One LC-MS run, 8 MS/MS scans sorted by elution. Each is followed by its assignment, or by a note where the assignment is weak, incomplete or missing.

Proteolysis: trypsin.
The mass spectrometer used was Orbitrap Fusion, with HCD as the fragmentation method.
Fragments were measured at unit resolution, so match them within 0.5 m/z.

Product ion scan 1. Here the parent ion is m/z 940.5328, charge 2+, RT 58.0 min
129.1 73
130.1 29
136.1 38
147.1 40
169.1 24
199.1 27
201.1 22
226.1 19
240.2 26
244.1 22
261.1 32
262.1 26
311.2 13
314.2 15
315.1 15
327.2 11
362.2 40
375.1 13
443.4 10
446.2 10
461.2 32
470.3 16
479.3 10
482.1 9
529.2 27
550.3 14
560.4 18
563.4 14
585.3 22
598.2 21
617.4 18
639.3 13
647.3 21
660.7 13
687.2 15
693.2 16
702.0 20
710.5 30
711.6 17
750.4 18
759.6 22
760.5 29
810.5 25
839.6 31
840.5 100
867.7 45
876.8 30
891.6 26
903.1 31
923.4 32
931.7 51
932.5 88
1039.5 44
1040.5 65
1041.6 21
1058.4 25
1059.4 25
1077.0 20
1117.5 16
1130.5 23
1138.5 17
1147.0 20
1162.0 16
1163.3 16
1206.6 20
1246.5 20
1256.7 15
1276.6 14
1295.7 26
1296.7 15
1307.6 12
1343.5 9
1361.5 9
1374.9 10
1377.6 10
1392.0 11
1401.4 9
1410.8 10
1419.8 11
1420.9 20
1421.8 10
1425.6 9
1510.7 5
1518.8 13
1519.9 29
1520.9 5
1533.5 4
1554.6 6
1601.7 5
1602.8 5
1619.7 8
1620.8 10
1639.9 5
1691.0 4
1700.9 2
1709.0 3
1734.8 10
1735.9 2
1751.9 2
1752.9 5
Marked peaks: 932.5 is p-NH3^2; 129.1 is y1-H2O; 931.7 is p-H2O^2; 867.7 is b15^2 or y15-H2O^2; 362.2 is y3; 147.1 is y1; 461.2 is y4; 261.1 is y2; 710.5 is b12^2; 876.8 is y15^2; 1295.7 is y11; 810.5 is b14^2; 585.3 is b5; 244.1 is y2-NH3; 647.3 is y6; 617.4 is b10^2; 560.4 is y5; 470.3 is b4; 1296.7 is y11 iso1; 1518.8 is b13; 327.2 is a3; 1419.8 is b12; 1410.8 is y12; 1602.8 is b14-NH3; 1751.9 is y15
Putative IDs:
* KILDDLRHLESVVTNK - confident, 98%
Modified residues: none

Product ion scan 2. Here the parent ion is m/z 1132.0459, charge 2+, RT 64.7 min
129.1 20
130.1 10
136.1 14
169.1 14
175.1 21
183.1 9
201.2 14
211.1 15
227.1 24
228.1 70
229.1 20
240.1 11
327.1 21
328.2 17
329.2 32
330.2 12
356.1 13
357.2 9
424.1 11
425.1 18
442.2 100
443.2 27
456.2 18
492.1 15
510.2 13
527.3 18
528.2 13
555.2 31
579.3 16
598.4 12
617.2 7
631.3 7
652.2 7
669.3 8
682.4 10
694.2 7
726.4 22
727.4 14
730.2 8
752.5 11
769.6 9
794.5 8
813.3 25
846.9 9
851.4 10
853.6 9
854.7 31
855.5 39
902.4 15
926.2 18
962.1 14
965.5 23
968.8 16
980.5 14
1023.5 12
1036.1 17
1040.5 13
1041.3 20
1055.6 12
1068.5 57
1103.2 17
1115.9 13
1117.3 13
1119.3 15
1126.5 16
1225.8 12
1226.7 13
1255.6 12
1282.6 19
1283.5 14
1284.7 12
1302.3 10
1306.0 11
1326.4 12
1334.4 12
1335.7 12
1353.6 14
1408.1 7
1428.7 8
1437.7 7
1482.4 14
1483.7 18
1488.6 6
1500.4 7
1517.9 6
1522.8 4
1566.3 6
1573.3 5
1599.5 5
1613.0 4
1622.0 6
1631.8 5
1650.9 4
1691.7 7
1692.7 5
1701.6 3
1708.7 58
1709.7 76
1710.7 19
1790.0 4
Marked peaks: 442.2 is b4; 1709.7 is y15 iso1; 228.1 is b2; 1708.7 is y15; 555.2 is b5; 854.7 is y15^2; 443.2 is b4 iso1; 813.3 is y7; 726.4 is y6; 175.1 is y1; 327.1 is b3; 1282.6 is y11; 425.1 is b4-NH3; 527.3 is a5; 968.8 is y17^2; 579.3 is y5; 211.1 is b2-NH3; 492.1 is y4; 1353.6 is y12; 1283.5 is y11 iso1; 1040.5 is y9; 1023.5 is y9-NH3; 424.1 is b4-H2O; 1691.7 is y15-NH3; 652.2 is b6; 1692.7 is y15-NH3 iso1
Putative IDs:
* INVDIPEEANQNLSFSSTER - confident, 99%
Modified residues: none

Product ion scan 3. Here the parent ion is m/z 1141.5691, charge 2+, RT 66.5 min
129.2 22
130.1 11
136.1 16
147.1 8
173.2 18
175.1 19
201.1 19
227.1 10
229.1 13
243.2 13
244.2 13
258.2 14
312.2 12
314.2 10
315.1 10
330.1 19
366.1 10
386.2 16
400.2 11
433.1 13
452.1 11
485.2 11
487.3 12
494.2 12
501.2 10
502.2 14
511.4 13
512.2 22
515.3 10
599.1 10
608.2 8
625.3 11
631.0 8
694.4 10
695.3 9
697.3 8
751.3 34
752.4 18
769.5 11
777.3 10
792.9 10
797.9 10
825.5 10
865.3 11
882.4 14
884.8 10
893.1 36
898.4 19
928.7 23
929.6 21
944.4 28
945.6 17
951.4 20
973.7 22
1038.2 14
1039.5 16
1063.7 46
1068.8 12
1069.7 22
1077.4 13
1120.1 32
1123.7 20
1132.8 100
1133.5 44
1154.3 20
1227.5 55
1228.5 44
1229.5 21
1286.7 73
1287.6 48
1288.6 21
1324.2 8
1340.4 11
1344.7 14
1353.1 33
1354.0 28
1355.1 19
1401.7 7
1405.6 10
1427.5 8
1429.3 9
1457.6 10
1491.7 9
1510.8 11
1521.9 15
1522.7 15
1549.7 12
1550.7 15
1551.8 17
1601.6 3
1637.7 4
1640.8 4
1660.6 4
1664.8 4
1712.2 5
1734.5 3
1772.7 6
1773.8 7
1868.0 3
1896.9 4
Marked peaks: 1132.8 is p-H2O^2; 1063.7 is y18^2; 129.2 is a1; 175.1 is y1; 386.2 is b3; 1039.5 is b9; 1344.7 is y11; 243.2 is a2; 485.2 is b4; 1457.6 is b12 or y12; 825.5 is y7 or b7; 599.1 is b5; 1896.9 is y16
Putative IDs:
* RNDVNPEITDRFEFFIGGR - fairly confident, 90%
Modified residues: none

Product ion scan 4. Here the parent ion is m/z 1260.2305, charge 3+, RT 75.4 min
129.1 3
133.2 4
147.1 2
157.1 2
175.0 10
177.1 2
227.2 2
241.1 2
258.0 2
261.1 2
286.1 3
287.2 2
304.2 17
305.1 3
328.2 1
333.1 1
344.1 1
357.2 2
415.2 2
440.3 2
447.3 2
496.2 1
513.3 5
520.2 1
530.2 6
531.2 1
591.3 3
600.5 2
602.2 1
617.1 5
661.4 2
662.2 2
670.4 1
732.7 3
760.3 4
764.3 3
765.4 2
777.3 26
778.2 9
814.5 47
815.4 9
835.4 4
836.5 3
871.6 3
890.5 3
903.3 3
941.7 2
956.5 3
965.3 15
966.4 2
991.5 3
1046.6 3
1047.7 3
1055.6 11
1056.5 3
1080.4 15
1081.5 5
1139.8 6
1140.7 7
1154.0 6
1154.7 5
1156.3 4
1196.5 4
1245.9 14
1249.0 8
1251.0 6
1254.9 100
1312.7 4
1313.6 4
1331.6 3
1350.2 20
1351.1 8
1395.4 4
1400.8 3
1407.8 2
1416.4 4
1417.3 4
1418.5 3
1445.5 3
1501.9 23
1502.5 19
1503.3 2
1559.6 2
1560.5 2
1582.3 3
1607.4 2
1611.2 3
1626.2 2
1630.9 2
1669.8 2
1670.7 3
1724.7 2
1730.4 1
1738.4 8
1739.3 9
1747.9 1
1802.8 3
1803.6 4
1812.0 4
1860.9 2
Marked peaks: 814.5 is y13^2; 777.3 is b7; 1501.9 is y25^2; 1350.2 is b23^2; 304.2 is y2; 1080.4 is y9; 965.3 is y16-NH3^2 or y16-H2O^2; 1055.6 is y17^2; 175.0 is y1; 778.2 is b7 iso1; 1738.4 is b30^2 or y30-H2O^2; 530.2 is y4; 617.1 is y5; 1081.5 is y9 iso1; 760.3 is b7-NH3; 1812.0 is y31^2; 835.4 is y7; 1312.7 is b12; 764.3 is y6; 991.5 is b9; 591.3 is b5; 890.5 is b8; 129.1 is a1; 662.2 is b6; 1724.7 is y14-H2O; 415.2 is y3-H2O; 765.4 is y6 iso1; 531.2 is y4 iso1
Putative IDs:
* REAYAADITYGTNNEYGFDYLRDNMAFSPEER - confident, 99%
Modified residues: none

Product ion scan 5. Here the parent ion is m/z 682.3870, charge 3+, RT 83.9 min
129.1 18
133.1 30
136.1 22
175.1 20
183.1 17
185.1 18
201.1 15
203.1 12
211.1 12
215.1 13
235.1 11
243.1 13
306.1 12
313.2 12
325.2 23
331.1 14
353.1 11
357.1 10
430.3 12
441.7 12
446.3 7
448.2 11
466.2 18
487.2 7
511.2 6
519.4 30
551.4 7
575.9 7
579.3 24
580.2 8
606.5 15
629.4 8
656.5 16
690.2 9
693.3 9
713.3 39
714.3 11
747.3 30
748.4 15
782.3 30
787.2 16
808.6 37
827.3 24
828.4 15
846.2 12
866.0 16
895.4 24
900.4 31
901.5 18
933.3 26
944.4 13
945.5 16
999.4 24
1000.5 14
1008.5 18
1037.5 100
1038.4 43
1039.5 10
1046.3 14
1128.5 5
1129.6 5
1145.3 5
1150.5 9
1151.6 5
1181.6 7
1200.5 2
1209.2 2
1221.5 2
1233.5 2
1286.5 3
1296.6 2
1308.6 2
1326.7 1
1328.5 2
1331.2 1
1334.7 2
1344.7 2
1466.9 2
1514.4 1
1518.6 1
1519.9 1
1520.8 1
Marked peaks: 1037.5 is y9; 1038.4 is y9 iso1; 713.3 is y6; 808.6 is y15^2; 900.4 is b17^2; 782.3 is b8; 519.4 is y9^2; 895.4 is b9; 827.3 is y7; 175.1 is y1; 185.1 is b2-H2O; 1008.5 is b10; 828.4 is y7 iso1; 331.1 is b3; 203.1 is b2; 448.2 is b9^2; 714.3 is y6 iso1; 357.1 is y6^2; 1150.5 is y10; 693.3 is b7-H2O; 487.2 is y4; 575.9 is y10^2; 1151.6 is y10 iso1; 1200.5 is b12-H2O; 1334.7 is y12
Putative IDs:
* TTQVPPSALLPLNPEQLAR - confident, 99%
Modified residues: none

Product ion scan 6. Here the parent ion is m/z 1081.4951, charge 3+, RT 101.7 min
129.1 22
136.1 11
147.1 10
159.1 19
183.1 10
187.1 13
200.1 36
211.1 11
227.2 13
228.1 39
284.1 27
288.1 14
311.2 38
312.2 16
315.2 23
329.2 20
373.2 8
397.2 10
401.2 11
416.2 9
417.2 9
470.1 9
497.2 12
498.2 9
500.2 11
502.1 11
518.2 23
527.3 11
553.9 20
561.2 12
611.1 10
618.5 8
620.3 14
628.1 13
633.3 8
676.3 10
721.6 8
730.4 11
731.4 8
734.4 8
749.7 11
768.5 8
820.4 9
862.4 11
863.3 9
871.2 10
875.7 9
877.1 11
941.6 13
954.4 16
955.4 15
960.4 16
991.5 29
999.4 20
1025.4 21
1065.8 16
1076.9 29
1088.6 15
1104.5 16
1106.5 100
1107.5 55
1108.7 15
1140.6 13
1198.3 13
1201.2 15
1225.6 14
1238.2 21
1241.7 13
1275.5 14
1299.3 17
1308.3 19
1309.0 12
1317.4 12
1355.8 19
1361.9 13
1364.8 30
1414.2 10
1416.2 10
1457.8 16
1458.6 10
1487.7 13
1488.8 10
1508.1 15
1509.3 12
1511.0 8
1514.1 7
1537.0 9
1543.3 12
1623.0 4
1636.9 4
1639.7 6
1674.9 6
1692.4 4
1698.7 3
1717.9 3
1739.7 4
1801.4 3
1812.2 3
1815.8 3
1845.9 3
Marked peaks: 1106.5 is y8; 1107.5 is y8 iso1; 228.1 is b2; 311.2 is b3-H2O; 200.1 is a2; 1364.8 is y21^2; 991.5 is y7-H2O; 284.1 is y2; 129.1 is y1-H2O; 553.9 is y8^2; 329.2 is b3; 1308.3 is y20^2; 159.1 is W immonium; 1355.8 is y21-H2O^2; 1457.8 is y22^2; 1508.1 is y23^2; 561.2 is y4; 497.2 is b4-H2O; 211.1 is b2-NH3; 136.1 is Y immonium; 862.4 is y6; 147.1 is y1; 676.3 is y5
Putative IDs:
* NLTWITSYSHWFDEENIPFWDNYHK - confident, 99%
Modified residues: none

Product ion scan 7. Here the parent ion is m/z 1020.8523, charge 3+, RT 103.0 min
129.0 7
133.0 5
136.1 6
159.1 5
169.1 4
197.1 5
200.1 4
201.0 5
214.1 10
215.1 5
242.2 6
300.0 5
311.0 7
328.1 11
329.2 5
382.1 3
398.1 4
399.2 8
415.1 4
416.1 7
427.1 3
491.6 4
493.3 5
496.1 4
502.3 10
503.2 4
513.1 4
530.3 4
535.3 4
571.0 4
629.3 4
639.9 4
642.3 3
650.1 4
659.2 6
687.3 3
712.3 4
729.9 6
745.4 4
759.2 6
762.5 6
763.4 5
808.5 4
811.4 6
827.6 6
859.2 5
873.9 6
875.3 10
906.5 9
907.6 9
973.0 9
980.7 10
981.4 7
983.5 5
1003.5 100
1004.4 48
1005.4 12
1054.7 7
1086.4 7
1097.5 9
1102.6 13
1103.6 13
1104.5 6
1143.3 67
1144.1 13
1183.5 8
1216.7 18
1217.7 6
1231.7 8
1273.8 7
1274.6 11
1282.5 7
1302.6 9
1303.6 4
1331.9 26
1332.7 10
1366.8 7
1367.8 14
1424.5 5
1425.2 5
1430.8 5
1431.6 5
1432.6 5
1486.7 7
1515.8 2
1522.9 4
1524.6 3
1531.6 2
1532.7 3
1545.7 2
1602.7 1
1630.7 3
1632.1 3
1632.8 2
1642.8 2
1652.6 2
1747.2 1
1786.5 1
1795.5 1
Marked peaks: 1003.5 is y9; 1143.3 is y20^2; 1004.4 is y9 iso1; 1331.9 is y23^2; 1216.7 is y21^2; 1102.6 is y10; 328.1 is b3; 1274.6 is y22^2; 502.3 is y9^2; 214.1 is b2; 1097.5 is b20-H2O^2; 1302.6 is y12; 907.6 is y16^2; 906.5 is y8; 1231.7 is y11; 399.2 is b4; 759.2 is b7-NH3; 762.5 is y6; 1431.6 is y13 iso1; 197.1 is b2-NH3; 1430.8 is y13; 1303.6 is y12 iso1; 535.3 is y4-NH3; 629.3 is b6; 745.4 is y6-NH3; 382.1 is b4-NH3; 1630.7 is b14; 1532.7 is b13 iso1; 1531.6 is b13
Putative IDs:
* VNNADDFPNLFRQVQAEVPGSPIFVMR - confident, 99%
Modified residues: none

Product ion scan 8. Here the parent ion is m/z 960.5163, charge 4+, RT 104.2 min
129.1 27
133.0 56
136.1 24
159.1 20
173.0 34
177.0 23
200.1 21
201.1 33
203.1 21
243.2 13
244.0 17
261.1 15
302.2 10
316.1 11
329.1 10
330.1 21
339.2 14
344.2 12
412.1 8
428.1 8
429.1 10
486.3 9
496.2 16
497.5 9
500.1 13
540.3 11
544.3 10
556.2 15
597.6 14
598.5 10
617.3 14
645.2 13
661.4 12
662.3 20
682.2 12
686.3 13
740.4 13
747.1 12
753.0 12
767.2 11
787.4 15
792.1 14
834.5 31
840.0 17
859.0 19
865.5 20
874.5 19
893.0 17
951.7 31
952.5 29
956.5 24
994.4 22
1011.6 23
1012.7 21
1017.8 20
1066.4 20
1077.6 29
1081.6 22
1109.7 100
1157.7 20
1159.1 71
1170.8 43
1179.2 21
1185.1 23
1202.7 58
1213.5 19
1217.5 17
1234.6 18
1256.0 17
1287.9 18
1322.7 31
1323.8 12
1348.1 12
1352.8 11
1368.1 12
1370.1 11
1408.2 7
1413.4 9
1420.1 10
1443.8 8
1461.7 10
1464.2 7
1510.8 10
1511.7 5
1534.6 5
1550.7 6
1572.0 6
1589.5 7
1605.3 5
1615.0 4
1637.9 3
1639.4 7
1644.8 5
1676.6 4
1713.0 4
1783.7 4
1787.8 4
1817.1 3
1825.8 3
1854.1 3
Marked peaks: 1109.7 is y20^2; 1159.1 is y21^2; 1202.7 is y22^2; 1170.8 is y33^3; 173.0 is a2; 201.1 is b2; 951.7 is b9; 1322.7 is b13; 129.1 is y1-H2O; 330.1 is b3; 1066.4 is y19^2; 859.0 is y24^3; 1287.9 is y24^2 or b25-NH3^2; 840.0 is y23^3; 787.4 is y14^2; 261.1 is y4^2; 740.4 is y20^3; 1323.8 is b13 iso1; 767.2 is b7 or y21-H2O^3; 540.3 is b5 or b10^2; 302.2 is a3; 1443.8 is y13-NH3; 1408.2 is b28-H2O^2; 1787.8 is y16
Putative IDs:
* SIEPLKVALQDAGLSVSDIDDVILVGGQTRMPM[+15.9949]VQK - leaning, 75%
* SIEPLKVALQDAGLSVSDIDDVILVGGQTRM[+15.9949]PMVQK - doubtful, 25%